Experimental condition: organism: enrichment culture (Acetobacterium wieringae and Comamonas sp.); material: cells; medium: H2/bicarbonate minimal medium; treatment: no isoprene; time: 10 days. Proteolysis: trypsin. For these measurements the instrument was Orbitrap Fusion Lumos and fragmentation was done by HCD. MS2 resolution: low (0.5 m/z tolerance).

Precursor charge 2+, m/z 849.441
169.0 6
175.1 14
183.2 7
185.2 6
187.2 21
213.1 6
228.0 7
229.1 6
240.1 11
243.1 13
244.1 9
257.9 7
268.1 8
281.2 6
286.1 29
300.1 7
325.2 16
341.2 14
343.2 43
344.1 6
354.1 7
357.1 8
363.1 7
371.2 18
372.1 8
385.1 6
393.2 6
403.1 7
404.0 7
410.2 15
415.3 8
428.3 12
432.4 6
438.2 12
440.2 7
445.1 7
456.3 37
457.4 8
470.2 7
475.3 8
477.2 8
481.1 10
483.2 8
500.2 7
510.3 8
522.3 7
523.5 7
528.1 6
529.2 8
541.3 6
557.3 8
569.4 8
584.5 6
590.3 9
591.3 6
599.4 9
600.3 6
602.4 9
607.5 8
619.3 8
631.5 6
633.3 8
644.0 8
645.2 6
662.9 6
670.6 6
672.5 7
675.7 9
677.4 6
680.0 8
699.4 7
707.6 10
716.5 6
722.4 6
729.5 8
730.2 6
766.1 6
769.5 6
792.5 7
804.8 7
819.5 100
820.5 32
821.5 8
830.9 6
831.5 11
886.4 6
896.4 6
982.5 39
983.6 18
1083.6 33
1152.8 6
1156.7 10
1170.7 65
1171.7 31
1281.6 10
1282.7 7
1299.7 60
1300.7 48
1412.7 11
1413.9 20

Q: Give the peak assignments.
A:
819.5 y7+
1170.7 y10+
1299.7 y11+
1300.7 y11+ iso1
982.5 y8+
1083.6 y9+
820.5 y7+ iso1
1171.7 y10+ iso1
286.1 b3+
187.2 b2+
983.6 y8+ iso1
410.2 y7++
175.1 y1+
1412.7 y12+
1281.6 y11-H2O+
510.3 b5-H2O+
268.1 b3-H2O+
500.2 a5+
522.3 y4+
722.4 y6+

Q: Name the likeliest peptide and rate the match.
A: EGVIESTYPSIFTVR (high, 99%)

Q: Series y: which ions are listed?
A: y1, y4, y6, y7, y8, y9, y10, y11 and y12.

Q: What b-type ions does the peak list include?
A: b2 and b3.

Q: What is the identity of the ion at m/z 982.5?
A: At m/z 982.5: y8+, corresponding to the last 8 residues (YPSIFTVR), charge 1+.